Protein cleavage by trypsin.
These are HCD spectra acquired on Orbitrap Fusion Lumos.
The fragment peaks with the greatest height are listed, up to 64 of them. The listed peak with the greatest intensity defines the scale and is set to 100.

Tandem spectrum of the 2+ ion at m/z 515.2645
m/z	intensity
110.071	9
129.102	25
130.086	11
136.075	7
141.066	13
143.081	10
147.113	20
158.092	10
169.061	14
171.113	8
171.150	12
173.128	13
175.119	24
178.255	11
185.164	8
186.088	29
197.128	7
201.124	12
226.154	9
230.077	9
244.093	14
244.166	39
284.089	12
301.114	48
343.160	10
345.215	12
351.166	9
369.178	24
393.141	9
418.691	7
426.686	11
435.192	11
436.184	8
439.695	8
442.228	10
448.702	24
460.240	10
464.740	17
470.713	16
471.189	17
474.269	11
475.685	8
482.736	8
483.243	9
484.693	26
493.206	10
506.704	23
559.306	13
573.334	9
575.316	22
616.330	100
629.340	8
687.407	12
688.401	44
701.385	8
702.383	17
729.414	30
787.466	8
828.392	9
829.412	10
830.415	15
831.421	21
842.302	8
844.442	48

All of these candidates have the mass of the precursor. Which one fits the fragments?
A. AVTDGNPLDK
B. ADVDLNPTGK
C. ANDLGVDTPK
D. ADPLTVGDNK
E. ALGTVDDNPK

Option C.

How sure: firm, 99%
Fragment matches:
| m/z | ion |
|---|---|
| 129.10 | y(1)-H2O |
| 130.09 | y(1)-NH3 |
| 147.11 | y(1) |
| 158.09 | a(2) |
| 169.06 | b(2)-NH3 |
| 186.09 | b(2) |
| 226.15 | y(2)-H2O |
| 244.17 | y(2) |
| 284.09 | b(3)-NH3 |
| 301.11 | b(3) |
| 343.16 | internal NDL |
| 345.22 | y(3) |
| 442.23 | y(4)-H2O |
| 460.24 | y(4) |
| 559.31 | y(5) |
| 616.33 | y(6) |
| 729.41 | y(7) |
| 844.44 | y(8) |